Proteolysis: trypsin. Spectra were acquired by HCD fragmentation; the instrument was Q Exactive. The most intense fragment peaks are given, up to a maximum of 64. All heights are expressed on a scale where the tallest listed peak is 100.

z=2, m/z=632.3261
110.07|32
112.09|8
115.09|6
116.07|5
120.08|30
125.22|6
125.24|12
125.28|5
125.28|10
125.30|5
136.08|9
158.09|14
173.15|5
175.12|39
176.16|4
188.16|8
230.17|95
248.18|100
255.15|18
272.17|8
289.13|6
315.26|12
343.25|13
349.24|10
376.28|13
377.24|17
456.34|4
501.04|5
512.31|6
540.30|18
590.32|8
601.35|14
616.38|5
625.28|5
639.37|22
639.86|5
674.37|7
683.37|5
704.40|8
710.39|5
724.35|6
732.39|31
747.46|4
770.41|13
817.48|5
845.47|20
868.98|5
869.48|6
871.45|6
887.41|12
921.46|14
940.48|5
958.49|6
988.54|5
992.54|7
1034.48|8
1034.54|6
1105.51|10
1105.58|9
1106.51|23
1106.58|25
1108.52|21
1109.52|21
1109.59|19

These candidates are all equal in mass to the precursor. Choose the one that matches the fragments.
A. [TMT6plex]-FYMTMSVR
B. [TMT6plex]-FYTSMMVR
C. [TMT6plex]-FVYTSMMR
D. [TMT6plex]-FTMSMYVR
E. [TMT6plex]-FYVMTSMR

Choice E, [TMT6plex]-FYVMTSMR. Matched b and y ion counts: 5 for A, 5 for B, 6 for C, 3 for D and 10 for E.

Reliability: 99%
Explained peaks: y1+ 175.12, y5+ 625.28, y6+ 724.35, y7+ 887.41, b1+ 377.24, b2+ 540.30, b3+ 639.37, b4+ 770.41, b5+ 871.45, b6+ 958.49, y1-NH3+ 158.09, y2-NH3+ 289.13, b6-H2O+ 940.48, a1+ 349.24, a2+ 512.31, imm R-NH3 112.09, imm F 120.08, imm Y 136.08, intact tag 230.17